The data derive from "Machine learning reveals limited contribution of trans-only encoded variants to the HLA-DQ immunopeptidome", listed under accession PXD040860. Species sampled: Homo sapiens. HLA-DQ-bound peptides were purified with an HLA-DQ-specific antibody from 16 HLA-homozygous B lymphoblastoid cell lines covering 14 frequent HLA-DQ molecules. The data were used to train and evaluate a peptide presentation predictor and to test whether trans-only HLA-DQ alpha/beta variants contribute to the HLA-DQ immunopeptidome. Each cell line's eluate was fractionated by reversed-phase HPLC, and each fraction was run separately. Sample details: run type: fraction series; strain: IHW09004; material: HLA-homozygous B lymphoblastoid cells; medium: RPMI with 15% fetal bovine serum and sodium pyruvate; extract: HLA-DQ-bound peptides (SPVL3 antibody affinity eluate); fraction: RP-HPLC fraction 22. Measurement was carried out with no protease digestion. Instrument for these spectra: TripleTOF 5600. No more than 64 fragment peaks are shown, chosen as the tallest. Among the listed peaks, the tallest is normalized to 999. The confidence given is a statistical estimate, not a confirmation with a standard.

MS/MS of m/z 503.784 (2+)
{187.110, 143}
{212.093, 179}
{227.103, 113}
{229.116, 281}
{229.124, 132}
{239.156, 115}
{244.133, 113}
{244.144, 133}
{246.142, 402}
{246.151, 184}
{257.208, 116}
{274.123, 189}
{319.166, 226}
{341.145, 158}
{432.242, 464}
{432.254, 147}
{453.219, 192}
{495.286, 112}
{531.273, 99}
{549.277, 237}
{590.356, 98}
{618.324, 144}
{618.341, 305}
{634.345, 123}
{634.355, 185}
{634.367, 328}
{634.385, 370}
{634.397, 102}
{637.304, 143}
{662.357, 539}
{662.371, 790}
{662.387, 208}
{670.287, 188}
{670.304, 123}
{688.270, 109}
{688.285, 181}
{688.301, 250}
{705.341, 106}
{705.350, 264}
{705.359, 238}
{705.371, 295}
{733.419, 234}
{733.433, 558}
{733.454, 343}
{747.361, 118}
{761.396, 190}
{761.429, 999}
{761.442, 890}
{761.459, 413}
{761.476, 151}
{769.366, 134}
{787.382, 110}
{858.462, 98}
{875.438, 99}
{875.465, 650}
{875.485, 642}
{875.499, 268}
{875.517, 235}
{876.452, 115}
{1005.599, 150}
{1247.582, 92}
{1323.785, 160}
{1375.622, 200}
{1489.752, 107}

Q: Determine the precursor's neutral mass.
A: 1005.553 Da, obtained as 2 × (m/z − 1.00728).

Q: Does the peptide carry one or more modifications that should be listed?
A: Nope.

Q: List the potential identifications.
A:
  SRFGTLVNL	99%

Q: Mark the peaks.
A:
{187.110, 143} [?]
{212.093, 179} [?]
{227.103, 113} [?]
{229.116, 281} [y2-NH3]
{229.124, 132} [?]
{239.156, 115} [?]
{244.133, 113} [?]
{244.144, 133} [b2]
{246.142, 402} [y2]
{246.151, 184} [?]
{257.208, 116} [?]
{274.123, 189} [?]
{319.166, 226} [?]
{341.145, 158} [?]
{432.242, 464} [?]
{432.254, 147} [?]
{453.219, 192} [?]
{495.286, 112} [?]
{531.273, 99} [b5-H2O]
{549.277, 237} [b5]
{590.356, 98} [?]
{618.324, 144} [?]
{618.341, 305} [?]
{634.345, 123} [?]
{634.355, 185} [?]
{634.367, 328} [a6]
{634.385, 370} [?]
{634.397, 102} [?]
{637.304, 143} [?]
{662.357, 539} [b6]
{662.371, 790} [?]
{662.387, 208} [?]
{670.287, 188} [?]
{670.304, 123} [?]
{688.270, 109} [?]
{688.285, 181} [?]
{688.301, 250} [?]
{705.341, 106} [?]
{705.350, 264} [?]
{705.359, 238} [?]
{705.371, 295} [?]
{733.419, 234} [?]
{733.433, 558} [a7]
{733.454, 343} [?]
{747.361, 118} [?]
{761.396, 190} [?]
{761.429, 999} [b7]
{761.442, 890} [?]
{761.459, 413} [?]
{761.476, 151} [?]
{769.366, 134} [?]
{787.382, 110} [?]
{858.462, 98} [b8-NH3]
{875.438, 99} [?]
{875.465, 650} [b8]
{875.485, 642} [?]
{875.499, 268} [?]
{875.517, 235} [?]
{876.452, 115} [?]
{1005.599, 150} [?]
{1247.582, 92} [?]
{1323.785, 160} [?]
{1375.622, 200} [?]
{1489.752, 107} [?]